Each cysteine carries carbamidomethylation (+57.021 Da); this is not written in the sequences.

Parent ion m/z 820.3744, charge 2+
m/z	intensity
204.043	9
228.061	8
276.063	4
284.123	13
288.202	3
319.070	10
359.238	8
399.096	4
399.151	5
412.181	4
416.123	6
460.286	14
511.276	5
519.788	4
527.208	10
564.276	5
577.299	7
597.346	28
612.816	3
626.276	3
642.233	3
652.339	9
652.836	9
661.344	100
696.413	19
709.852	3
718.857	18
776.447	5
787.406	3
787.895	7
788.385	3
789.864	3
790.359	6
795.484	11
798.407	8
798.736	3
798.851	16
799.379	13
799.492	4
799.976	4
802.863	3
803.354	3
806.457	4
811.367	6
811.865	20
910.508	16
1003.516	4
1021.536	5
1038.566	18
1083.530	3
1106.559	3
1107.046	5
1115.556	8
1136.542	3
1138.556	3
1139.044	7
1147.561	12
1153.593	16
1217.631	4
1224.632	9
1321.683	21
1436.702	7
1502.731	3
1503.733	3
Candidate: [Carbamyl]-CDPADQDVVHTALR
Match confidence: secure
Molecular formula: C66H106N22O25S
Mass error: -4.7 ppm
Cleavages seen: 12 of 13
Protein: Mitochondrial coenzyme A diphosphatase NUDT8 (NUDT8, Q8WV74)
Location: 71-84
Marked peaks:
204.043	9	b1
228.061	8	?
276.063	4	?
284.123	13	internal-DPA
288.202	3	y2
319.070	10	b2
359.238	8	y3
399.096	4	?
399.151	5	internal-DPAD
412.181	4	internal-PADQ
416.123	6	b3
460.286	14	y4
511.276	5	y9-NH3 2+
519.788	4	y9 2+
527.208	10	internal-PADQD
564.276	5	?
577.299	7	y10 2+
597.346	28	y5
612.816	3	y11 2+
626.276	3	internal-PADQDV
642.233	3	?
652.339	9	y12-H2O 2+
652.836	9	y12-NH3 2+
661.344	100	y12 2+
696.413	19	y6
709.852	3	y13-H2O 2+
718.857	18	y13 2+
776.447	5	?
787.406	3	?
787.895	7	?
788.385	3	?
789.864	3	?
790.359	6	?
795.484	11	y7
798.407	8	?
798.736	3	?
798.851	16	?
799.379	13	?
799.492	4	?
799.976	4	?
802.863	3	?
803.354	3	?
806.457	4	?
811.367	6	p-H2O 2+
811.865	20	p-NH3 2+
910.508	16	y8
1003.516	4	?
1021.536	5	y9-NH3
1038.566	18	y9
1083.530	3	?
1106.559	3	?
1107.046	5	?
1115.556	8	?
1136.542	3	?
1138.556	3	?
1139.044	7	?
1147.561	12	?
1153.593	16	y10
1217.631	4	?
1224.632	9	y11
1321.683	21	y12
1436.702	7	y13
1502.731	3	?
1503.733	3	?

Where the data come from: The material is from Homo sapiens. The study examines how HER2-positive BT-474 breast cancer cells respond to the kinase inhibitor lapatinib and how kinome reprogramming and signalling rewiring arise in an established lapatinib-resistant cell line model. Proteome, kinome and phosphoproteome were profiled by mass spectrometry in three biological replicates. Sample details: strain: BT-474; material: cultured breast cancer cells; extract: full proteome, hydrophilic strong anion exchange fractionation; fraction: 13. Proteolytic enzyme: trypsin. The spectra were recorded with HCD fragmentation.